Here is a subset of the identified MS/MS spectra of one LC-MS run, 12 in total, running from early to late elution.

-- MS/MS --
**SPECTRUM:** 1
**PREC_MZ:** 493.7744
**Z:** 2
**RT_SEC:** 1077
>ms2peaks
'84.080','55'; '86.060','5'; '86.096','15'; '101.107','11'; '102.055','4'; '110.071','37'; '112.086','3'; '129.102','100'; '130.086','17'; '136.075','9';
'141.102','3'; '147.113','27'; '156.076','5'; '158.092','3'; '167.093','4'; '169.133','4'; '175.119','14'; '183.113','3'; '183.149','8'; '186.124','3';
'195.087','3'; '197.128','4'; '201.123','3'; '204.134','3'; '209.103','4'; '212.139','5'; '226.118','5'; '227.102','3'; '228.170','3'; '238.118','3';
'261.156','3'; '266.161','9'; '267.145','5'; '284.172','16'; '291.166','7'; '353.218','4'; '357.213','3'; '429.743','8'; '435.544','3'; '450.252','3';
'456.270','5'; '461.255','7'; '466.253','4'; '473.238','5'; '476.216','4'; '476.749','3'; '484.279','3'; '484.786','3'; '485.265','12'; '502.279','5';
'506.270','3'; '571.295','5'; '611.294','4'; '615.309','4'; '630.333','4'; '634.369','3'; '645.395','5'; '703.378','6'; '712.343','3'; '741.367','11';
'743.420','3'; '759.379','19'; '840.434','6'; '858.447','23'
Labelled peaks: y1 (147.11), y2 (284.17), y4 (502.28), y5 (630.33), y6 (759.38), y7 (858.45), b2 (228.17), b3 (357.21), b6 (703.38), b7 (840.43), y1-H2O (129.10), y1-NH3 (130.09), y2-H2O (266.16), y2-NH3 (267.15), y6-H2O (741.37), b5-NH3 (615.31), a1 (101.11), int(EQFA) (476.22), imm. K-NH3 (84.08), imm. E (102.06), imm. H (110.07)
Assignment: KVEQFAHK - 99%

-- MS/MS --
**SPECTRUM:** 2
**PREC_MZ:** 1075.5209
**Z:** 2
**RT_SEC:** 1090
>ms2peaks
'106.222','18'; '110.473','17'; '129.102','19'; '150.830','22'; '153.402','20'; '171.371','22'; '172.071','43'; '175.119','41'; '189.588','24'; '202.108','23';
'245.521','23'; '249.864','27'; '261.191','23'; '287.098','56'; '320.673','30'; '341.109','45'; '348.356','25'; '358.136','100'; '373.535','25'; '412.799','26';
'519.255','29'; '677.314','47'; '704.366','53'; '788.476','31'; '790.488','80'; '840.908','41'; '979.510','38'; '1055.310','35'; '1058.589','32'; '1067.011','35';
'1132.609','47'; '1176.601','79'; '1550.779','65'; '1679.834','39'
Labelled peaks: y1 (175.12), y4 (519.26), y6 (704.37), y10 (1176.60), y14 (1550.78), y15 (1679.83), b2 (172.07), b3 (287.10), b4 (358.14), b4-NH3 (341.11), p-NH3++ (1067.01)
Assignment: NGDAIESSTVSQKEGKETNR - 90%

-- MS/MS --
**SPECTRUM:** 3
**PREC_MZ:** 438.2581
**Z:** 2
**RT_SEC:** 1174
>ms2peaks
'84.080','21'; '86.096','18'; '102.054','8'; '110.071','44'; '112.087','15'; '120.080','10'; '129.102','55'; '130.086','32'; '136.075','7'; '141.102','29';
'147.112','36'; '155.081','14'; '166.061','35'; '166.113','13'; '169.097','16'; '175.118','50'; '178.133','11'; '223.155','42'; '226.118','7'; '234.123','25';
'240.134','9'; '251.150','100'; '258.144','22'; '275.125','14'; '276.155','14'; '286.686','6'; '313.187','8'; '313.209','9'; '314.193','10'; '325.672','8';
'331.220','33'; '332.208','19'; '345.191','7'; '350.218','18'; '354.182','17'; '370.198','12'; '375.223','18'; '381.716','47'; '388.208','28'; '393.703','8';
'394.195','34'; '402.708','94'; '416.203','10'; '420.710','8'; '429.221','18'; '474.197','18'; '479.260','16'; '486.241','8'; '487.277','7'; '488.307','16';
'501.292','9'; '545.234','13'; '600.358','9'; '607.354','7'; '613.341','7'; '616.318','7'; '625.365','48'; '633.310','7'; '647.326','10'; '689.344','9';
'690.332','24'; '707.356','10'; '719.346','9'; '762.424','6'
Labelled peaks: y1 (147.11), y2 (276.16), y3 (375.22), y4 (488.31), y5 (625.37), y5++ (313.19), y6 (762.42), y6++ (381.72), b2 (251.15), b3 (388.21), b4 (501.29), b5 (600.36), y1-H2O (129.10), y1-NH3 (130.09), y2-H2O (258.14), y5-H2O (607.35), b3-H2O (370.20), a2 (223.16), int(HLV) (350.22), int(HLVE) (479.26), int(HHLV) (487.28), imm. K-NH3 (84.08), imm. L/I (86.10), imm. E (102.05), imm. H (110.07)
Assignment: LHHLVEK - 99%

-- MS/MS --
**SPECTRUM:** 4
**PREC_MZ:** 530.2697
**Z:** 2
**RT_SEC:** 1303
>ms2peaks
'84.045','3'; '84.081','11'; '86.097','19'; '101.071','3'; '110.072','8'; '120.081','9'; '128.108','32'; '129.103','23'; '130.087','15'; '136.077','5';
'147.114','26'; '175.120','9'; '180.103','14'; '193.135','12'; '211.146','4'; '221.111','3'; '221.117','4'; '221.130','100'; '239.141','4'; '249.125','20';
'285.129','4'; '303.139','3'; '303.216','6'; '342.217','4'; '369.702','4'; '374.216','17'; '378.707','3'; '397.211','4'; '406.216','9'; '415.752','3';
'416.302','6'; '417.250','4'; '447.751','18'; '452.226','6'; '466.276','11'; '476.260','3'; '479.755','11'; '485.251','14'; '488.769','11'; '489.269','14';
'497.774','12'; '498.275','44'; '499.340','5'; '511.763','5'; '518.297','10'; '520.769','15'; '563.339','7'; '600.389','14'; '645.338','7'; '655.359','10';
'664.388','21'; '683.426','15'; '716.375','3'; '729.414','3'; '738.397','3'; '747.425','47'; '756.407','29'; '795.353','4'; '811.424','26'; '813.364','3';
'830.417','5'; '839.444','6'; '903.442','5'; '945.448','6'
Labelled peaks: y1 (147.11), y2 (303.22), y3 (416.30), y4 (563.34), y5 (664.39), y6 (811.42), y6++ (406.22), y7++ (479.76), b2 (249.13), y1-H2O (129.10), y1-NH3 (130.09), y4-CH4SO (499.34), y5-CH4SO (600.39), y6-CH4SO (747.43), y6-CH4SO++ (374.22), y6-H2O++ (397.21), y7-CH4SO++ (447.75), a2 (221.13), p-CH4SO++ (498.28), imm. K-NH3 (84.08), imm. L/I (86.10), imm. F (120.08)
Assignment: TFM(ox)TM(ox)IRK - 99%
Likely interfering peptide: IDNAGNGEIR (2+, m/z 529.76): y1 (175.12), y3 (417.25), y6 (645.34), y7 (716.38), y8 (830.42), y9 (945.45)

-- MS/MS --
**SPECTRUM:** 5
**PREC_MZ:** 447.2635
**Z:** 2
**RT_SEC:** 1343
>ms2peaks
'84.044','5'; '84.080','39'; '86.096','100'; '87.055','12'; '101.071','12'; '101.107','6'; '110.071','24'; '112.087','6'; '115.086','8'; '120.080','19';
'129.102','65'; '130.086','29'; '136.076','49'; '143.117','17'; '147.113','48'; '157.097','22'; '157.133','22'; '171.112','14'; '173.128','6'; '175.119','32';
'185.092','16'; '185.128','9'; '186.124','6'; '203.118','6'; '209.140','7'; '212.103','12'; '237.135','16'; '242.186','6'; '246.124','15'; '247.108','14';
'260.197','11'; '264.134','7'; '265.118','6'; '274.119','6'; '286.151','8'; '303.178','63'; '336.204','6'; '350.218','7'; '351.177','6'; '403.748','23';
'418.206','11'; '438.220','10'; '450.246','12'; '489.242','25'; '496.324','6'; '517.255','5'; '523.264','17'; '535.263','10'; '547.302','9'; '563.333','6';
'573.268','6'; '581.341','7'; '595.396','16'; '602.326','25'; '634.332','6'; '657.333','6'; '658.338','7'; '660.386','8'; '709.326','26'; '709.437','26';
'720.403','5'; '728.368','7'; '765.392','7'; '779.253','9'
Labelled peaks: y1 (147.11), y2 (260.20), y4 (496.32), y5 (595.40), y6 (709.44), y7++ (403.75), b2 (185.09), b5 (535.26), b6 (634.33), y1-H2O (129.10), y1-NH3 (130.09), y2-H2O (242.19), b5-H2O (517.26), a2 (157.10), int(VHV) (336.20), int(HVL) (350.22), int(NVH) (351.18), int(NVHV) (450.25), int(PNVHV) (547.30), int(PNVHVL) (660.39), imm. K-NH3 (84.08), imm. L/I (86.10), imm. N (87.06), imm. K (101.11), imm. H (110.07)
Assignment: SPNVHVLK - 99%
Likely interfering peptide: QYLADQR (2+, m/z 447.23): y1 (175.12), y2 (303.18), y3 (418.21), y4 (489.24), y5 (602.33), y6 (765.39)

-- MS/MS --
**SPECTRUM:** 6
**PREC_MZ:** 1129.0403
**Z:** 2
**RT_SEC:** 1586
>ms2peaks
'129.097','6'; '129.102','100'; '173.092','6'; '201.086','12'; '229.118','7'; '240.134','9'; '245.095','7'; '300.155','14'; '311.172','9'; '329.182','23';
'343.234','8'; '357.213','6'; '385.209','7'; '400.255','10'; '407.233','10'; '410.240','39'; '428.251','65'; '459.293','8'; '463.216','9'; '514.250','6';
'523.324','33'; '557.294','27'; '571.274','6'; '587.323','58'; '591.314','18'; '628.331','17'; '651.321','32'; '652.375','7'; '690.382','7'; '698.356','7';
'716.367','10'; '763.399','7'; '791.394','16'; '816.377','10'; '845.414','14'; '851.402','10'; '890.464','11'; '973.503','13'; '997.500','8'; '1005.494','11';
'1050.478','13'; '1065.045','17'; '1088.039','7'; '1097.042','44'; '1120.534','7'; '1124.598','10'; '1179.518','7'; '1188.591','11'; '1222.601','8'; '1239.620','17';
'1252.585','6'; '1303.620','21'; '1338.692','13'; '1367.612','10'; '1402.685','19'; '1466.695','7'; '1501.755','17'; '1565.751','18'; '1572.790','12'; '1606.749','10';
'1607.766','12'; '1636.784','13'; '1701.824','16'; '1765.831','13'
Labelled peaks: y3 (407.23), y5 (651.32), y10 (1252.59), y11 (1367.61), y12 (1466.70), b2 (201.09), b3 (329.18), b4 (428.25), b5 (557.29), b6 (628.33), b7 (791.39), b8 (890.46), b9 (1005.49), b14 (1606.75), y1-H2O (129.10), y3-CH4SO (343.23), y5-CH4SO (587.32), y6-CH4SO (716.37), y7-CH4SO (845.41), y8-CH4SO (973.50), y10-CH4SO (1188.59), y11-CH4SO (1303.62), y12-CH4SO (1402.69), y13-CH4SO (1565.75), y14-CH4SO (1636.78), y15-CH4SO (1765.83), b3-H2O (311.17), b4-H2O (410.24), a2 (173.09), a4 (400.26), a7 (763.40), p-CH4SO++ (1097.04), p-NH3++ (1120.53), int(VEA) (300.16), int(EKV) (357.21), int(VEAY) (463.22), b14 13C (1607.77)
Assignment: AEKVEAYVDNTKEEPM(ox)M(ox)LK - 99%

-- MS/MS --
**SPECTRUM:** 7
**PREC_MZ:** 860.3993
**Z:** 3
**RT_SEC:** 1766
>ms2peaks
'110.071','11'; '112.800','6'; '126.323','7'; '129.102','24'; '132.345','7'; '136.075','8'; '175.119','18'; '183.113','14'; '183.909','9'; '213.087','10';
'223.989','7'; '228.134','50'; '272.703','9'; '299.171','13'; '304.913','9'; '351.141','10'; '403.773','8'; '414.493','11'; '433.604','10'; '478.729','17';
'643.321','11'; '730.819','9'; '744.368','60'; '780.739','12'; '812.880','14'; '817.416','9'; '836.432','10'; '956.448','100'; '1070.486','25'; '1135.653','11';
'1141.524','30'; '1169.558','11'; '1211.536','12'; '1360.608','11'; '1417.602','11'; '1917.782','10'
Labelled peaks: y1 (175.12), y5 (643.32), y6 (744.37), y8 (956.45), y8++ (478.73), y9 (1070.49), y10 (1141.52), b3 (228.13), b4 (299.17), int(PD) (213.09), imm. Y (136.08)
Assignment: GAVAYDKNKTDGSMANPDTGYFTR - 90%

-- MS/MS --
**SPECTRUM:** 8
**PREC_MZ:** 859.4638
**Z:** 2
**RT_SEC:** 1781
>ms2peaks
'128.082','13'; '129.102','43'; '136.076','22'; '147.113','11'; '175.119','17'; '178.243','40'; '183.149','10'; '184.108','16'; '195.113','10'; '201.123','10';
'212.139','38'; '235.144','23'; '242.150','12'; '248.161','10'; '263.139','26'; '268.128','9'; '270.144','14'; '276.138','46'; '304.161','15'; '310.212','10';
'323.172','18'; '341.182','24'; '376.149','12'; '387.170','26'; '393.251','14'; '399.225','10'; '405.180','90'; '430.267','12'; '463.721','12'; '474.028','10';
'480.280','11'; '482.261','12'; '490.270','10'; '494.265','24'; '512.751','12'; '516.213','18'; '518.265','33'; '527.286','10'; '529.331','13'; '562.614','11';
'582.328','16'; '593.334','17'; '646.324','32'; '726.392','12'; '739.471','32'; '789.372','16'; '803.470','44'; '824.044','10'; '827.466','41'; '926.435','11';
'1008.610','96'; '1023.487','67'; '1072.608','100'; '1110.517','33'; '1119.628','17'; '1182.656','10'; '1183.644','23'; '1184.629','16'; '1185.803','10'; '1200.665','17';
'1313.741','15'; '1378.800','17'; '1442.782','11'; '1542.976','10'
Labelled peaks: y1 (147.11), y2 (248.16), y4 (494.27), y5 (593.33), y7 (803.47), y10 (1072.61), y11 (1200.67), y12 (1313.74), y13 (1442.78), b2 (276.14), b3 (405.18), b4 (518.27), b5 (646.32), y1-H2O (129.10), y4-CH4SO (430.27), y5-CH4SO (529.33), y7-CH4SO (739.47), y10-CH4SO (1008.61), y11-H2O (1182.66), y11-NH3 (1183.64), y13-CH4SO (1378.80), b2-CH4SO (212.14), b3-CH4SO (341.18), b3-H2O (387.17), b5-CH4SO (582.33), a4 (490.27), p-CH4SO++ (827.47), int(PAT) (270.14), int(PIV) (310.21), int(PATPI) (480.28)
Assignment: M(ox)KEIQPATPIVM(ox)VTK - 99%
Likely interfering peptide: VYETLSPHLNEEER (2+, m/z 858.42): y1 (175.12), b2 (263.14), y2 (304.16), y6 (789.37), y7 (926.44), y8 (1023.49), y9 (1110.52)

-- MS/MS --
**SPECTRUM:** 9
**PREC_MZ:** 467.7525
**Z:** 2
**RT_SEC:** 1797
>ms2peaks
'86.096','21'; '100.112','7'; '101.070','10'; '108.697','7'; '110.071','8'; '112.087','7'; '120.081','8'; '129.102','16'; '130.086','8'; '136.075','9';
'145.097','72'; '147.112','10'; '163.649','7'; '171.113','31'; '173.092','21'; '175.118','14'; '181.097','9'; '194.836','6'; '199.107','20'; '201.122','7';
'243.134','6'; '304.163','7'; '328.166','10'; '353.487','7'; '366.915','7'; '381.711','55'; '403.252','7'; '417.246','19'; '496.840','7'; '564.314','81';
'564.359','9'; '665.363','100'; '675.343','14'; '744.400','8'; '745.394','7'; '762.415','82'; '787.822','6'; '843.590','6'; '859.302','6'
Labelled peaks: y1 (175.12), y2 (304.16), y3 (417.25), y4 (564.31), y5 (665.36), y6 (762.42), y6++ (381.71), b2 (173.09), y6-H2O (744.40), y6-NH3 (745.39), a2 (145.10), int(PT-CO) (171.11), int(PT-H2O) (181.10), int(PT) (199.11), int(LE) (243.13), imm. L/I (86.10), imm. R-NH3 (112.09), imm. F (120.08)
Assignment: TAPTFLER - 99%

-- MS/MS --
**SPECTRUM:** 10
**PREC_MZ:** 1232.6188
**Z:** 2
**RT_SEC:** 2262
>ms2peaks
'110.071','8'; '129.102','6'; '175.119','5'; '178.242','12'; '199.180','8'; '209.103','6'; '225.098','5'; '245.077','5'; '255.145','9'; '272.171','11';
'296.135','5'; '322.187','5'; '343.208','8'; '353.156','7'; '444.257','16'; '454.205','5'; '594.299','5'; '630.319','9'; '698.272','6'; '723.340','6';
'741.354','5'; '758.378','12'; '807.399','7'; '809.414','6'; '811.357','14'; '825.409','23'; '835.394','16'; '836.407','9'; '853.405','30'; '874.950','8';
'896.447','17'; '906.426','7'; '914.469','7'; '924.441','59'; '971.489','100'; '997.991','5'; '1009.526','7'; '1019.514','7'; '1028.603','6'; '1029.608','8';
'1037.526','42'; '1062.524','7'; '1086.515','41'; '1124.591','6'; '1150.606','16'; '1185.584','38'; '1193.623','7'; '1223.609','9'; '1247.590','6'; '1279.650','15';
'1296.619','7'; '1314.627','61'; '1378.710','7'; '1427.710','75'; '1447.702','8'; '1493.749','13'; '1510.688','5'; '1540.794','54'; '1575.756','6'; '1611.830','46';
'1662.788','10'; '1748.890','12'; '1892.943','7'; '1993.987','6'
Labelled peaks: y1 (175.12), y2 (272.17), y3 (343.21), y4 (444.26), y6 (630.32), y7 (758.38), y9 (914.47), y10 (971.49), y11 (1086.52), y12 (1185.58), y13 (1314.63), y14 (1427.71), y15 (1540.79), y16 (1611.83), y17 (1748.89), y17++ (874.95), y19 (1892.94), y20 (1993.99), b8 (853.41), b9 (924.44), b10 (1037.53), b11 (1150.61), b12 (1279.65), b13 (1378.71), b14 (1493.75), y2-NH3 (255.15), y7-NH3 (741.35), y13-H2O (1296.62), b8-H2O (835.39), b9-H2O (906.43), b10-H2O (1019.51), a2 (199.18), a8 (825.41), a9 (896.45), a10 (1009.53), p-H2O++ (1223.61), int(HA) (209.10), int(SH) (225.10), int(DE) (245.08), int(SHA) (296.14), int(HAI) (322.19), int(GSHA) (353.16), imm. H (110.07)
Assignment: LIDETGSHAIIEVDGGVQGETAPR - 99%

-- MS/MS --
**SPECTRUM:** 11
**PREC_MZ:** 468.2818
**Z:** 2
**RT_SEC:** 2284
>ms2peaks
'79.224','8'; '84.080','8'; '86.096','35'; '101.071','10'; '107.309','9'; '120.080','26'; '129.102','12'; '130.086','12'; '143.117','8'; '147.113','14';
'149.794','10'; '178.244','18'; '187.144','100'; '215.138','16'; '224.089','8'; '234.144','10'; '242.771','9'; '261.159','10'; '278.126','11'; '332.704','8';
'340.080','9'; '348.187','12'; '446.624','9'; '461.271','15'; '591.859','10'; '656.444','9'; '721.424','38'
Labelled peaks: y1 (147.11), y2 (234.14), y3 (348.19), y4 (461.27), y6 (721.42), b2 (215.14), y1-H2O (129.10), y1-NH3 (130.09), a2 (187.14), int(LF) (261.16), imm. K-NH3 (84.08), imm. L/I (86.10), imm. F (120.08)
Assignment: TLFLINSK - 99%

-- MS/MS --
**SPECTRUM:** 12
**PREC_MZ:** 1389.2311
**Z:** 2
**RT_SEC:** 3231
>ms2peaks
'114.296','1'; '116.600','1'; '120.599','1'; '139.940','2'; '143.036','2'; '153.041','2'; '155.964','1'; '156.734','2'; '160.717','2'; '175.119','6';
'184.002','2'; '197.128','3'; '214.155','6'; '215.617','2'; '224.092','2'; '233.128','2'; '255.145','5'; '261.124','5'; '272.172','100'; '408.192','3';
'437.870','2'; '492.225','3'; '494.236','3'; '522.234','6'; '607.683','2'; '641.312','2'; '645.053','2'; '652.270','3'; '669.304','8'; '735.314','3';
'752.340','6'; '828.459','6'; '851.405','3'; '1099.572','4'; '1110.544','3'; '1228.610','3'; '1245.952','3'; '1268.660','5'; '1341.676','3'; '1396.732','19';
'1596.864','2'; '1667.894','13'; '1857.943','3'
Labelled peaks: y1 (175.12), y2 (272.17), y7 (828.46), y10 (1099.57), y11 (1228.61), y12 (1341.68), y15 (1667.89), y22++ (1268.66), b9 (1110.54), y2-NH3 (255.15), a2 (214.16), int(VP) (197.13), int(PY-CO) (233.13), int(PY) (261.12), int(PYF) (408.19), int(PYFN) (522.23), int(PYFNF) (669.30)
Assignment: QIPYFNFTVPTKLEGVDTNILDPR - 90%

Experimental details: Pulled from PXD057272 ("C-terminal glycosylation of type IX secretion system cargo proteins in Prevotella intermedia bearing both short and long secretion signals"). Organism: Prevotella intermedia ATCC 25611 = DSM 20706. Sample conditions: strain: ATCC 25611; medium: brain-heart infusion and tryptic soy broth with hemin, vitamin K and cysteine; time: 24 h growth. Peptides were produced with trypsin as the protease. For these measurements the instrument was Orbitrap Fusion Lumos.